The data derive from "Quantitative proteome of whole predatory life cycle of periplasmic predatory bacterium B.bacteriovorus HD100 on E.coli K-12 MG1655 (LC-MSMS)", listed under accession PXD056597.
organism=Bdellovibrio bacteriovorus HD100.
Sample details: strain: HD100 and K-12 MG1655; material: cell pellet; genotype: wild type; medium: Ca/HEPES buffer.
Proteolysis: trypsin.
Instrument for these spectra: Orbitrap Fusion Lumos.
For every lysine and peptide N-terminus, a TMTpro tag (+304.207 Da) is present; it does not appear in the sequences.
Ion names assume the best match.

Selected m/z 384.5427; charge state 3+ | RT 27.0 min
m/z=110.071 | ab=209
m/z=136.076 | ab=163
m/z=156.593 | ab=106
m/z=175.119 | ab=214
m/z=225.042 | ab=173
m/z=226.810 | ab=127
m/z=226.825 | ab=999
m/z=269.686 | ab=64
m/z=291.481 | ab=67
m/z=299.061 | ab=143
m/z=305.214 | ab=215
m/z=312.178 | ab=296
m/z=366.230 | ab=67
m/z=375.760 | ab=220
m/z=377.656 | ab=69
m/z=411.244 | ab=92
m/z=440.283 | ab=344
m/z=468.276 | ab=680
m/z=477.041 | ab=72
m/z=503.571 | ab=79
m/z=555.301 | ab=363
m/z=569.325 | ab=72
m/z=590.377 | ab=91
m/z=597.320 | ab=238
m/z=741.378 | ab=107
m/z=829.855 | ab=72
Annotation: y1 175.119 | y2 312.178 | y2(2+) 156.593 | y3 411.244 | y5 555.301 | b1 468.276 | b2 597.320 | b4 741.378 | a1 440.283 | a2 569.325 | H immonium 110.071 | Y immonium 136.076 | intact tag 305.214
Hits:
1) YESGVHR (prob. 98%)
Molecular formula: C44[13C]7H79N13[15N]2O15
Monoisotopic mass: 1150.6056 Da
Bonds covered: 5 of 6
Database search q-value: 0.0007
Species: Bdellovibrio bacteriovorus
Observed mass: 1150.606 Da
Order taken from the database: S3-G4